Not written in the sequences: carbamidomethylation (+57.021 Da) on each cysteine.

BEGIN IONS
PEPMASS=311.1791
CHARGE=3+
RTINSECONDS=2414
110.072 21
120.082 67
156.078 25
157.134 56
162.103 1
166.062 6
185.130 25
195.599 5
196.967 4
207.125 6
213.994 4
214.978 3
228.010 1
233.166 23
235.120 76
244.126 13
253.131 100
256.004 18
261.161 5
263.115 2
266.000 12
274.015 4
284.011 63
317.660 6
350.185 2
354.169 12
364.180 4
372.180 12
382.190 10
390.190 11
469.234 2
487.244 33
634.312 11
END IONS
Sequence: LALFPHPH [firm, 99%]
Modified residues: none
Formula: C46H66N12O9
Calculated mass: 930.5076 Da
Share of listed intensity explained: 78%
Protein: FHF complex subunit HOOK-interacting protein 2B (FHIP2B, Q86V87)
Position in protein: 632-639
Measured neutral mass: 930.515 Da
Peak identities: 110.072 is immonium H | 120.082 is immonium F | 156.078 is y1 | 157.134 is a2 | 185.130 is b2 | 195.599 is y3(2+) | 233.166 is int. LF-CO | 235.120 is y2-H2O | 244.126 is y4(2+) | 253.131 is y2 | 261.161 is int. LF | 317.660 is y5(2+) | 372.180 is y3-H2O | 382.190 is int. FPH | 390.190 is y3 | 469.234 is y4-H2O | 487.244 is y4 | 634.312 is y5

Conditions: The sample comes from Homo sapiens. The spectra were recorded with HCD fragmentation.